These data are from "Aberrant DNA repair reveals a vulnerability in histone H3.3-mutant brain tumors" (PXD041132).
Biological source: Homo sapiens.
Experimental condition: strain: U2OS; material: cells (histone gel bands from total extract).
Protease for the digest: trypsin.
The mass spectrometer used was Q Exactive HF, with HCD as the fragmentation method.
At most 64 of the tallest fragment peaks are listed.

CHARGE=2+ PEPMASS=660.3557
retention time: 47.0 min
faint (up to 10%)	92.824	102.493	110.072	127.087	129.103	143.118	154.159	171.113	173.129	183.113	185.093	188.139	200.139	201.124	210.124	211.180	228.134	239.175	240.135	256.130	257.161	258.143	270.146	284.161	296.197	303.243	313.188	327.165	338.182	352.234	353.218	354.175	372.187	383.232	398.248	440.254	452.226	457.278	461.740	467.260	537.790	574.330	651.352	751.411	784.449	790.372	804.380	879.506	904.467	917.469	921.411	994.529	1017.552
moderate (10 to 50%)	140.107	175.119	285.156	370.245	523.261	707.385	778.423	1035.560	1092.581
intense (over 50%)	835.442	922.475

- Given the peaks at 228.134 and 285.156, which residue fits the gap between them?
  Spacing 57.022 -> glycine (G), residue mass 57.021.

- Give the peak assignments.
  175.119 (y1), 338.182 (y2), 452.226 (y3), 523.261 (y4), 707.385 (y5), 778.423 (y6), 835.442 (y7), 922.475 (y8), 461.740 (y8++), 1035.560 (y9), 1092.581 (y10), 228.134 (b3), 285.156 (b4), 904.467 (y8-H2O), 1017.552 (y9-H2O), 537.790 (y10-H2O++), 210.124 (b3-H2O), 467.260 (b6-H2O), 200.139 (a3), 257.161 (a4), 651.352 (parent-H2O++), 143.118 (int(GL-CO)), 171.113 (int(GL)), 173.129 (int(LS-CO)), 183.113 (int(LS-H2O)), 201.124 (int(LS)), 240.135 (int(GLS-H2O)), 258.143 (int(GLS)), 313.188 (int(GAK(prop)))

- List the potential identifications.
  GGLGLSGAK(prop)ANYR (high)

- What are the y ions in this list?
  y1, y2, y3, y4, y5, y6, y7, y8, y9 and y10.

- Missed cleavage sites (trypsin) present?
  No site was missed.

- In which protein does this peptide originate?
  Cytochrome b-c1 complex subunit 2, mitochondrial (UQCRC2, P22695), residues 242 to 254.

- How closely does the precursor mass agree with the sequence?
  Calculated m/z 660.3570 implies an error of -1.9 ppm.